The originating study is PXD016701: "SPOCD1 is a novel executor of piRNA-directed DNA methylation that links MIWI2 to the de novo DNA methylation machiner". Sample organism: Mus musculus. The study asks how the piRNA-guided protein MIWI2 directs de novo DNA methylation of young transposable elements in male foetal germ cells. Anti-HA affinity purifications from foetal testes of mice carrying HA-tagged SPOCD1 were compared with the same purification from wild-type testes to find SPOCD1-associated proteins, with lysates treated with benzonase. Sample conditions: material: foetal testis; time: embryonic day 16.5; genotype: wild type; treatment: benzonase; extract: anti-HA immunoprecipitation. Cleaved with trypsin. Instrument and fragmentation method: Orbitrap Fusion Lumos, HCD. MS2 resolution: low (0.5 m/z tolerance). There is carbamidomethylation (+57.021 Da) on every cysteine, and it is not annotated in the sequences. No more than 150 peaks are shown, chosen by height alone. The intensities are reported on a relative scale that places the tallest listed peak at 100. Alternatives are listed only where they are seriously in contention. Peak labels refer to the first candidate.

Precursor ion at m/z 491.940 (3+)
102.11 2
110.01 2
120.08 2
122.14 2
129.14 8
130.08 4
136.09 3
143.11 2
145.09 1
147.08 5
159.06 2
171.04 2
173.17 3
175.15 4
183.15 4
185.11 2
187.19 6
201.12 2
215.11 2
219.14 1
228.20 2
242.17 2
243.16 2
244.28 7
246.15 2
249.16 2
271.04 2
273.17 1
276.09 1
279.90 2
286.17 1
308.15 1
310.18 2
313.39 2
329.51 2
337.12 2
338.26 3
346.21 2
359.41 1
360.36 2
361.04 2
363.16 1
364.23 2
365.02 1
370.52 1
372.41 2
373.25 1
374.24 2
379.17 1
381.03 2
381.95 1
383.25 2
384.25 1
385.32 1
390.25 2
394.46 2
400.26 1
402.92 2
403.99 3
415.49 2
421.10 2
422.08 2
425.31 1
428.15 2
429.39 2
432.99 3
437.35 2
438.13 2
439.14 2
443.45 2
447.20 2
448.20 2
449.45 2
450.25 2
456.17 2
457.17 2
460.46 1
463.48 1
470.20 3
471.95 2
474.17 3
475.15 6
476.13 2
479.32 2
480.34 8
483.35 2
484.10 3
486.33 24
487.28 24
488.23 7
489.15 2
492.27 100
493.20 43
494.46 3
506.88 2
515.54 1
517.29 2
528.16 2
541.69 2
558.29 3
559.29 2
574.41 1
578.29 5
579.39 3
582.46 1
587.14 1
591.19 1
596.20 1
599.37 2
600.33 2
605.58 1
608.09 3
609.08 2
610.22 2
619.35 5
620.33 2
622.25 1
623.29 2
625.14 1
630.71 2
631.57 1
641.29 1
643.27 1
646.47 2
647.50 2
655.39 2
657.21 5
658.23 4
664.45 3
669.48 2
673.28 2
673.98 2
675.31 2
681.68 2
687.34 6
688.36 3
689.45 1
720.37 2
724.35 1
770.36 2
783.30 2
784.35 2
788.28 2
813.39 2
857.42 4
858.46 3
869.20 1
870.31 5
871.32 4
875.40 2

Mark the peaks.
147.08,y1 +K
246.15,y2 +V
374.24,y3 +K
558.29,y5 +AL
687.34,y6 +E
608.09,y10++
673.28,y11++ +M
494.46,b8++
129.14,y1-H2O
528.16,b4-NH3
657.21,b5-NH3
361.04,a3
688.36,y6 iso1

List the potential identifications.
{"QMERELEALKVK": "confident"}

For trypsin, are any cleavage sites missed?
The missed-cleavage count is 2, with no cut after R4 and K10.

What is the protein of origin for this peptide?
Serine/threonine-protein kinase MRCK beta (Cdc42bpb, Q7TT50), residues 656 to 667.

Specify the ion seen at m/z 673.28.
m/z 673.28 corresponds to y11++, i.e. the last 11 residues (MERELEALKVK), charge 2+.

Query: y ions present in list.
y1, y2, y3, y5, y6, y10 and y11.